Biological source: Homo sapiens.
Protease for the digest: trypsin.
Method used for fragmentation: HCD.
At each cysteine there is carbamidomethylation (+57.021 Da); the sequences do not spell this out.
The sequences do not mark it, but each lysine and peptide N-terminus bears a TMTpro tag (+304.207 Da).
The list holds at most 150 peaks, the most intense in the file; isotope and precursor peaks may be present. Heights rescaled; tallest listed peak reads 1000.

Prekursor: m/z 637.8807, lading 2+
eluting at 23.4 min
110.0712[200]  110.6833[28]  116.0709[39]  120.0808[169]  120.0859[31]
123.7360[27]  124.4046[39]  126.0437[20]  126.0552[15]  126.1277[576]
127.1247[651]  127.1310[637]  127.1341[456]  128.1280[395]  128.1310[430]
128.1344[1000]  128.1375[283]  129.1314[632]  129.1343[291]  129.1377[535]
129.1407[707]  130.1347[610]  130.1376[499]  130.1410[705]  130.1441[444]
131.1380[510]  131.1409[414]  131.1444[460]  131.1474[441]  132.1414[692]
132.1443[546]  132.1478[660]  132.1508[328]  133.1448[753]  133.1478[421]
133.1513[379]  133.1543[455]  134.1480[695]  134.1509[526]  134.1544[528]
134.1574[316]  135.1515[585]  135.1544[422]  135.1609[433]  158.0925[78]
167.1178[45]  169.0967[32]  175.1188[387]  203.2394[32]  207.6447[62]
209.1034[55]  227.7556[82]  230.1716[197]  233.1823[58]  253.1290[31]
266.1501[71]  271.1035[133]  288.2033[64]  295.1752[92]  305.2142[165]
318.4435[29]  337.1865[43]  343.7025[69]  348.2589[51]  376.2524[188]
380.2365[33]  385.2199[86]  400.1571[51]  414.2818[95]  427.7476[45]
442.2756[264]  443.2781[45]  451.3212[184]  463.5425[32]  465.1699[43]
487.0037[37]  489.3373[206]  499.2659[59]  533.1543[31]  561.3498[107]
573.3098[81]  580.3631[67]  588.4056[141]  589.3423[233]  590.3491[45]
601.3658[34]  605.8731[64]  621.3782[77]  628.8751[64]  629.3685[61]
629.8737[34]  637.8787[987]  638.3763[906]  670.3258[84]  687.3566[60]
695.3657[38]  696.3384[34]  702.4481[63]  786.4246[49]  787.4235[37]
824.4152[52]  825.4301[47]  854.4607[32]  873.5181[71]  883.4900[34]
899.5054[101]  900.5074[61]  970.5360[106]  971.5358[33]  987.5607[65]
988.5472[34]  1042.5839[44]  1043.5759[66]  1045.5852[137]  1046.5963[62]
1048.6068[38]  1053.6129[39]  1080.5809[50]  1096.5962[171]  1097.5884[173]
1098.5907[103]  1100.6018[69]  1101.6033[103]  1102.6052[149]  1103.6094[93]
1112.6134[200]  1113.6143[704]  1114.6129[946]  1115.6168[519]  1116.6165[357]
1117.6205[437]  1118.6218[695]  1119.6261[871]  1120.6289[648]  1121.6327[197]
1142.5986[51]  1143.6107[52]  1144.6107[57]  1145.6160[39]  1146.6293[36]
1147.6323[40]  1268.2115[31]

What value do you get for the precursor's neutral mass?
1273.747 Da = 2 × (m/z − 1.00728).

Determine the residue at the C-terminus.
R = arginine.

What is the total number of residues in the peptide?
Length: 9 residues.

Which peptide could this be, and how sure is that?
ALVNGNNIR [99%]

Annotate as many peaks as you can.
175.1188 → y1+ +R
288.2033 → y2+ +I
573.3098 → y5+ +GNN
687.3566 → y6+ +N
786.4246 → y7+ +V
899.5054 → y8+ +L
376.2524 → b1+ +A
489.3373 → b2+ +L
588.4056 → b3+ +V
702.4481 → b4+ +N
873.5181 → b6+ +GN
987.5607 → b7+ +N
158.0925 → y1-NH3+
385.2199 → y3-NH3+
499.2659 → y4-NH3+
670.3258 → y6-NH3+
970.5360 → b7-NH3+
348.2589 → a1+
628.8751 → precursor-H2O++
629.3685 → precursor-NH3++
637.8787 → precursor++
305.2142 → intact tag
126.1277 → reporter ion
127.1247 → reporter ion
127.1310 → reporter ion
127.1341 → reporter ion
128.1280 → reporter ion
128.1310 → reporter ion
128.1344 → reporter ion
128.1375 → reporter ion
129.1314 → reporter ion
129.1343 → reporter ion
129.1377 → reporter ion
129.1407 → reporter ion
130.1347 → reporter ion
130.1376 → reporter ion
130.1410 → reporter ion
130.1441 → reporter ion
131.1380 → reporter ion
131.1409 → reporter ion
131.1444 → reporter ion
131.1474 → reporter ion
132.1414 → reporter ion
132.1443 → reporter ion
132.1478 → reporter ion
132.1508 → reporter ion
133.1448 → reporter ion
133.1478 → reporter ion
133.1513 → reporter ion
133.1543 → reporter ion
134.1480 → reporter ion
134.1509 → reporter ion
134.1544 → reporter ion
134.1574 → reporter ion
135.1515 → reporter ion
135.1544 → reporter ion
135.1609 → reporter ion
629.8737 → precursor-NH3++ 13C
638.3763 → precursor++ 13C
787.4235 → y7+ 13C
900.5074 → y8+ 13C
971.5358 → b7-NH3+ 13C

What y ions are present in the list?
y1, y2, y5, y6, y7 and y8.